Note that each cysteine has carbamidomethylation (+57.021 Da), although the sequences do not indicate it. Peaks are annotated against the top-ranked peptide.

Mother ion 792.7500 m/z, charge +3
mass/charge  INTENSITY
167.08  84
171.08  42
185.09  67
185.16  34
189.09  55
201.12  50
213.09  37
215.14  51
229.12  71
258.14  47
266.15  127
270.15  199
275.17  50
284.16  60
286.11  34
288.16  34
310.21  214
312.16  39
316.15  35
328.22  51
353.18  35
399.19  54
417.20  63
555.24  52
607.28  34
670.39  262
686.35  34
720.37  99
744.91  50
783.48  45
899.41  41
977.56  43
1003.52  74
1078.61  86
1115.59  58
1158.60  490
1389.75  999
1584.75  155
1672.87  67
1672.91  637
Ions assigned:
| m/z | ion |
|---|---|
| 167.08 | internal PS-H2O |
| 171.08 | b2-H2O |
| 185.09 | internal PS |
| 189.09 | b2 |
| 201.12 | internal TV |
| 213.09 | internal PD |
| 229.12 | internal VE |
| 258.14 | y2-NH3 |
| 266.15 | internal PSV-H2O |
| 270.15 | b3-H2O |
| 275.17 | y2 |
| 284.16 | internal PSV |
| 288.16 | b3 |
| 312.16 | internal VPD |
| 316.15 | internal VES |
| 399.19 | b4-H2O |
| 417.20 | b4 |
| 607.28 | internal PDVTGH |
| 670.39 | y6 |
| 744.91 | y14²⁺ |
| 783.48 | y7 |
| 977.56 | y9 |
| 1078.61 | y10 |
| 1389.75 | y13 |
| 1672.91 | y16 |
Best candidate: STVESSLPSVPDVTGHLPQAVQK
Estimated confidence: confident
Molecular formula: C103H170N28O36
Matched intensity: 69%
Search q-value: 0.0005
Protein: Uncharacterized protein (SMACR_06292, A0A8S8ZWH9)
Location: 465-487
Species: Sordaria macrospora
Precursor neutral mass: 2375.228 Da
Cleavage: one end was not made by the enzyme
Residues whose order the peaks leave open: S1-T2, S5-L7, P8-S9, P11-V13, G15-H16, P18-V21, Q22-K23

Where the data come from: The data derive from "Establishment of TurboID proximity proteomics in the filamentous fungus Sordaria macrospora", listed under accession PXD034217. The sample was prepared from Sordaria macrospora. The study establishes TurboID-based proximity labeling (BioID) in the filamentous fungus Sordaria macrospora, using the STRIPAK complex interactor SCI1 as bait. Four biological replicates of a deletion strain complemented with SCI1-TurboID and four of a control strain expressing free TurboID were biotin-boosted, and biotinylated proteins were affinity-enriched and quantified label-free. Experimental condition: material: mycelium; medium: Sordaria Westergaard's medium with 50 nM biotin and 40 mg/L arginine; time: 4 days growth; treatment: biotin boost 10 µM, 30 min; extract: biotin affinity purification (Strep-Tactin). Proteins were cut into peptides with trypsin. Note that the instrument was Q Exactive HF. Note that fragments of known charge are reported as if singly charged.